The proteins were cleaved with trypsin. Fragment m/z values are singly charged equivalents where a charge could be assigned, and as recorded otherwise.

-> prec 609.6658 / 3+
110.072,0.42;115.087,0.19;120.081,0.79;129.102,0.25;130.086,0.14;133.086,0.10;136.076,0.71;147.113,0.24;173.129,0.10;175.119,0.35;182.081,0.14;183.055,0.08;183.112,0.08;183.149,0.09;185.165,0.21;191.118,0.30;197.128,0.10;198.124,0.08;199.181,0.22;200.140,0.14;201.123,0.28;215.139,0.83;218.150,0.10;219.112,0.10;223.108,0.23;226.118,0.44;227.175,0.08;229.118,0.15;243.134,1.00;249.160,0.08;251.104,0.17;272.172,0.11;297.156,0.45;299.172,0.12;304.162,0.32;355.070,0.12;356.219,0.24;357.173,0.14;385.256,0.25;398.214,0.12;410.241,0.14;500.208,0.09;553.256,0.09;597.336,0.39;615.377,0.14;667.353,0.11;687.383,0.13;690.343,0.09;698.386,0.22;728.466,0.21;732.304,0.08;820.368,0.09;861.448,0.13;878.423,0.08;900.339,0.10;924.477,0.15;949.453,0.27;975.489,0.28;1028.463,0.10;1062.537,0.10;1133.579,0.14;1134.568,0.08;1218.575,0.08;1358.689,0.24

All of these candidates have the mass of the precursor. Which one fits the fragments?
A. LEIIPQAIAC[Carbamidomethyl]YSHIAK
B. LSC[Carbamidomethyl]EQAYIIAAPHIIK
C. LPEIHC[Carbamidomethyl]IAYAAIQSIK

A fits best.

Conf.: 99%
Assignments:
H immonium: 110.072
y1-H2O: 129.102
y1-NH3: 130.086
Y immonium: 136.076
y1: 147.113
y2-H2O: 200.140
y2-NH3: 201.123
a2: 215.139
y2: 218.150
b2: 243.134
internal PQA: 297.156
b3: 356.219
internal IPQA: 410.241
y7: 878.423
y8: 949.453
y9: 1062.537
y10: 1133.579
y12: 1358.689